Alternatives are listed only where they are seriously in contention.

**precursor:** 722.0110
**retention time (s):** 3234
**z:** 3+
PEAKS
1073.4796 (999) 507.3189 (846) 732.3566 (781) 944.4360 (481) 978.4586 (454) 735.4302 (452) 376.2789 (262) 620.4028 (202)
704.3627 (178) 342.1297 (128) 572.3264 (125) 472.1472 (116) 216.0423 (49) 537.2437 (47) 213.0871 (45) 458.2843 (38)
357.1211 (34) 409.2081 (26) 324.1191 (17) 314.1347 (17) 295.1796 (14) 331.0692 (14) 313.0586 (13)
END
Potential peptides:
1. [+229.1629]-VENC[+57.0215]PDELY[+79.9663]DIMK[+229.1629]	0.99
Modifications: a TMT 6/10/11-plex tag on the N-terminus, carbamidomethylation on C4, phosphorylation on Y9 and a TMT 6/10/11-plex tag on K13
Chemical formula: C85[13C]8H149N18[15N]2O32PS2
Share of listed intensity explained: 98%
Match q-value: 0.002
Organism: Homo sapiens
Neutral mass: 2163.011 Da
Residues the ladder does not order: V1-E2, P5-D6
Fragment ions:
y1: 376.2789
y2: 507.3189
y3: 620.4028
y4: 735.4302
y5: 978.4586
b2: 458.2843
b3: 572.3264
b4: 732.3566
b6: 944.4360
b7: 1073.4796
a4: 704.3627
internal-PD: 213.0871
internal-PDE-H2O: 324.1191
internal-PDE: 342.1297
internal-LY[+79.9663]: 357.1211
internal-LY[+79.9663]D: 472.1472
immonium Y(ph): 216.0423

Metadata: The origin of the sample is Homo sapiens. Experimental condition: material: KRAS G12C lung cancer cell lines; genotype: KRAS G12C; extract: phosphotyrosine peptide enrichment (anti-pY-1000 and IMAC). The enzyme used for digestion was trypsin. The measurements were made on Q Exactive.